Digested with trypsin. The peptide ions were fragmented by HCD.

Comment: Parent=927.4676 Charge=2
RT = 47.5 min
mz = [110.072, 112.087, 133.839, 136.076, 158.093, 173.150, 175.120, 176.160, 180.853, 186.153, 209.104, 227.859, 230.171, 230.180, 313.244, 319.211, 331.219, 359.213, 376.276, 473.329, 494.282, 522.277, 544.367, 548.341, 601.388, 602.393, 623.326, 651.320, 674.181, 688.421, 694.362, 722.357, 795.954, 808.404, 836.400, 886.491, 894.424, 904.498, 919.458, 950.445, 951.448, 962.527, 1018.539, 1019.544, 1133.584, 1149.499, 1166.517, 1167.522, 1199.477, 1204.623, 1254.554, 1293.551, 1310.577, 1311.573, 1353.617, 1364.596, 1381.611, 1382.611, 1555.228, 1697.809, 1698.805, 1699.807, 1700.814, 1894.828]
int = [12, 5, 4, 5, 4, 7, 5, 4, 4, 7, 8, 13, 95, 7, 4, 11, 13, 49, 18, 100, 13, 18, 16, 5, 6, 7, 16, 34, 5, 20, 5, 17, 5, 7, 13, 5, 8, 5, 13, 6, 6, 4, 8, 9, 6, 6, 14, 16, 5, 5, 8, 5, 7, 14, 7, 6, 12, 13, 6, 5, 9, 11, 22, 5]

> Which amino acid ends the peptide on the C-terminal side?
Lysine [K].

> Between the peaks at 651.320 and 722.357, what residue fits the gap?
The distance between the peaks is 71.037, which fits the residue mass of alanine (A), 71.037.

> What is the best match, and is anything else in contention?
[+229.1629]-EYEANGGTDSGAPK[+229.1629] [99%]

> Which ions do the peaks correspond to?
- y(1), 376.276
- y(2), 473.329
- y(3), 544.367
- y(4), 601.388
- y(5), 688.421
- y(7), 904.498
- y(9), 1018.539
- b(1), 359.213
- b(2), 522.277
- b(3), 651.320
- b(4), 722.357
- b(5), 836.400
- b(7), 950.445
- b(9), 1166.517
- b(11), 1310.577
- b(12), 1381.611
- y(7)-H2O, 886.491
- b(9)-NH3, 1149.499
- b(11)-NH3, 1293.551
- a(1), 331.219
- a(2), 494.282
- a(3), 623.326
- a(4), 694.362
- a(5), 808.404
- a(12), 1353.617
- immonium Y, 136.076
- whole tag, 230.171
- b(7) 13C, 951.448
- y(9) 13C, 1019.544
- b(9) 13C, 1167.522
- b(12) 13C, 1382.611

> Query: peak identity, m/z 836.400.
m/z 836.400 is due to b(5), that is, the first 5 residues (EYEAN), charge 1+.

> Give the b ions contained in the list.
b1, b2, b3, b4, b5, b7, b9, b11 and b12.